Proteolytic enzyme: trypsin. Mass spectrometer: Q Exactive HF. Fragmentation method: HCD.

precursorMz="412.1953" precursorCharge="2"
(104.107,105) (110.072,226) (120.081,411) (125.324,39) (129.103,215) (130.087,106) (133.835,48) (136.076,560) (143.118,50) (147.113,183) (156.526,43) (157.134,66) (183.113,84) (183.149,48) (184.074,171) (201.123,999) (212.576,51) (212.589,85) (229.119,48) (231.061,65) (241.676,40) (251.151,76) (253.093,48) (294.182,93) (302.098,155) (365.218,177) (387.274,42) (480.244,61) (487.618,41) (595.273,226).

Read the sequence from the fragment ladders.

Converting the precursor at m/z 412.1953 (2+) to neutral mass gives 822.376 Da.

Stepping through the y ions from the C-terminus, beginning from water plus a proton (19.018):
y1 147.113: +128.095 = K
y2 294.182: +147.069 = F
y3 365.218: +71.036 = A
y4 480.244: +115.026 = D
y5 595.273: +115.029 = D
Subtract the last y ion from the whole peptide (MH+): 228.11 = possibly D + L/I, or E + V, or M + P (order not shown)

Partial sequence: [gap 228.11]DDAFK.

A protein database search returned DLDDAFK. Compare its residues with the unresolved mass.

DL weighs 228.111, for the gap of 228.11.
Its calculated mass is 822.376 Da, and the precursor gives 822.376.

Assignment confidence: 99%
Fragment annotation:
201.123 a2
120.081 immonium F
595.273 y5
129.103 y1-18
147.113 y1
365.218 y3
302.098 internal DDA
130.087 y1-17
294.182 y2
231.061 internal DD
480.244 y4
229.119 b2